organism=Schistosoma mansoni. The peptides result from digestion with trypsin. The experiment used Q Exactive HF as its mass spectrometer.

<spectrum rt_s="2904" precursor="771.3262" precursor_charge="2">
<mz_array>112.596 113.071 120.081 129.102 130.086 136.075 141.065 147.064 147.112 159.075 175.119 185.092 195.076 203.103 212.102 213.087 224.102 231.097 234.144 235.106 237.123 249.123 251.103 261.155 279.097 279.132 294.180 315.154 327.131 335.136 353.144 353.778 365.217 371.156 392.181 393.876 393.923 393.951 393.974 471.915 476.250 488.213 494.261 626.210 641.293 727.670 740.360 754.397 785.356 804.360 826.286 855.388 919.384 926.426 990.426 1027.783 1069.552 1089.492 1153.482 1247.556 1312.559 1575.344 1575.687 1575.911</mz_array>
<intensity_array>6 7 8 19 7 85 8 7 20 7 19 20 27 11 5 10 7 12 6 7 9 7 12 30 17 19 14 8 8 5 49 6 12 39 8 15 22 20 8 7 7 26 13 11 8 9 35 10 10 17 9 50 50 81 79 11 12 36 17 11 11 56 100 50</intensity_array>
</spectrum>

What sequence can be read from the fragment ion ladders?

Precursor (2+) at m/z 771.3262: neutral mass 1540.638 Da.

y ions in order from the C-terminus, measured from water plus a proton (19.018):
y1 147.112: +128.094 = K
y2 294.180: +147.068 = F
y3 365.217: +71.037 = A
y4 494.261: +129.044 = E
y5 641.293: +147.032 = M(+15.99)
y6 804.360: +163.067 = Y
y7 919.384: +115.024 = D
y8 990.426: +71.042 = A
y9 1153.482: +163.056 = Y
Last y ion to MH+: 388.16 = an unresolved gap

Partial sequence: (388.16 Da)YADYM(ox)EAFK.

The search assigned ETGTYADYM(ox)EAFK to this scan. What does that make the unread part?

ETGT accounts for the 388.16 gap (calc. 388.159).
The peptide's calculated mass is 1540.639 Da.

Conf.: 99%
Peak assignments: y1 = 147.112, y2 = 294.180, y3 = 365.217, y4 = 494.261, y5 = 641.293, y6 = 804.360, y7 = 919.384, y8 = 990.426, y9 = 1153.482, b2 = 231.097, y1-H2O = 129.102, y1-NH3 = 130.086, y4-H2O = 476.250, y6-CH4SO = 740.360, y7-CH4SO = 855.388, y8-CH4SO = 926.426, y9-CH4SO = 1089.492, y11-CH4SO = 1247.556, b2-H2O = 213.087, b4-H2O = 371.156, a2 = 203.103, immonium F = 120.081, immonium Y = 136.075